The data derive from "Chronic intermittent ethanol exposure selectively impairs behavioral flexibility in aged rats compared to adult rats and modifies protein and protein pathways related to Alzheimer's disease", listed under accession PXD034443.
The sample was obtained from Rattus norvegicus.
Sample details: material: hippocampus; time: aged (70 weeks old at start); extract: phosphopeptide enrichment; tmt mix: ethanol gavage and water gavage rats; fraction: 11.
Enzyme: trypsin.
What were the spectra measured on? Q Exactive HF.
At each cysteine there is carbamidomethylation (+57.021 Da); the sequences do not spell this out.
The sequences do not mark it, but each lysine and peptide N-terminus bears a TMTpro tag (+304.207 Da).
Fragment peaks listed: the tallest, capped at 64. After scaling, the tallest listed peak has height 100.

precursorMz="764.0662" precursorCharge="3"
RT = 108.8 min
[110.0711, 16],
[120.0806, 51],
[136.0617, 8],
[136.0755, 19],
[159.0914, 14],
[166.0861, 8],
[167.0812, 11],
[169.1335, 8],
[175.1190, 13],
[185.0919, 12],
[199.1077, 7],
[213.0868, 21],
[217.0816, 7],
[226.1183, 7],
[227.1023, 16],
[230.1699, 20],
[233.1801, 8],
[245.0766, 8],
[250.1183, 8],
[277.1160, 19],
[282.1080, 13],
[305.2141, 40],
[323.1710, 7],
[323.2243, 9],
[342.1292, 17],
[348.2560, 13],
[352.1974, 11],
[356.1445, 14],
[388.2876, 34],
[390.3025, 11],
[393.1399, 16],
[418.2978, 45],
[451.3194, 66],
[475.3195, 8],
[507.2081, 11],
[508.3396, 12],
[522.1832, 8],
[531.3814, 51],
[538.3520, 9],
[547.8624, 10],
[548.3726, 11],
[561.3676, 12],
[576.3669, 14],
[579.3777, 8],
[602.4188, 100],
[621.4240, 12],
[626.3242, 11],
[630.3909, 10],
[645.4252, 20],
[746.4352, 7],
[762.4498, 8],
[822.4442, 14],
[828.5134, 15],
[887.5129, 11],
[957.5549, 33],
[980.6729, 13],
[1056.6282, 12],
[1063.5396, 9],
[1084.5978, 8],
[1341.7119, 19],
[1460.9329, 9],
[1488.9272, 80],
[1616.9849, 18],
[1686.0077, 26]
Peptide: LLAPEEVKQS(ph)PDEF, probability 99%
Calculated monoisotopic mass: 2289.1791 Da | Precursor mass error: -1.0 ppm | Cleavages seen: 10 of 13 | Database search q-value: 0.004 | Source protein: Potassium channel tetramerization domain containing 16 (Kctd16, A0ABK0M5I7) | Species: Rattus norvegicus | Neutral mass: 2289.177 Da | Order taken from the database: P4-E5, P11-E13
Assignments:
166.09: y1 +F
507.21: y4 +PDE
418.30: b1 +L
531.38: b2 +L
602.42: b3 +A
828.51: b5 +PE
957.55: b6 +E
1056.63: b7 +V
1488.93: b8 +K
1616.98: b9 +Q
277.12: y2-H2O
1686.01: b10-H3PO4
390.30: a1
1460.93: a8
185.09: PD-CO internal
199.11: PE-CO internal
213.09: PD internal
217.08: DE-CO internal
227.10: PE internal
245.08: DE internal
342.13: PDE internal
356.14: PEE internal
561.37: KQ internal
887.51: PEEVK internal
120.08: immonium F
305.21: cleaved tag